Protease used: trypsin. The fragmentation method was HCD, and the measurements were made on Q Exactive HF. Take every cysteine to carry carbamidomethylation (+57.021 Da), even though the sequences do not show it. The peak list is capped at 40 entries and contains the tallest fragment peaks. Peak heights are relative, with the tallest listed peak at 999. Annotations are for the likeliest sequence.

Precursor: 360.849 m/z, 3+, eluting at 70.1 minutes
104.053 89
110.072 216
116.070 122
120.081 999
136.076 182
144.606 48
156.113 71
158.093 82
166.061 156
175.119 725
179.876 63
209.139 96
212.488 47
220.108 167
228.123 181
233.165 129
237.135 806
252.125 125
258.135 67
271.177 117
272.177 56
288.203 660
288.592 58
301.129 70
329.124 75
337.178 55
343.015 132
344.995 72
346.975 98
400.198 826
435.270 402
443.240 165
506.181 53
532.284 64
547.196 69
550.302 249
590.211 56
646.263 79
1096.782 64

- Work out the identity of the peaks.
  y1 (175.12); y2 (288.20); y2^2 (144.61); y3 (435.27); y4 (550.30); b2 (237.14); b3 (400.20); b5 (646.26); y1-NH3 (158.09); y2-NH3 (271.18); y4-H2O (532.28); a2 (209.14); internal-HY (301.13); internal-HYMD (547.20); M immonium (104.05); H immonium (110.07); F immonium (120.08); Y immonium (136.08)

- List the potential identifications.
  VHYMDFIR
Conf.: 0.99

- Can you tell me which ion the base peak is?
  mz=120.081; ion=F immonium; description=the immonium ion of phenylalanine

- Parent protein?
  EF-hand domain-containing protein (CHLRE_01g051050v5, A8HNF2), residues 141 to 148.

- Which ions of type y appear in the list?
  y1, y2, y3 and y4.

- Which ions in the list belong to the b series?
  b2, b3 and b5.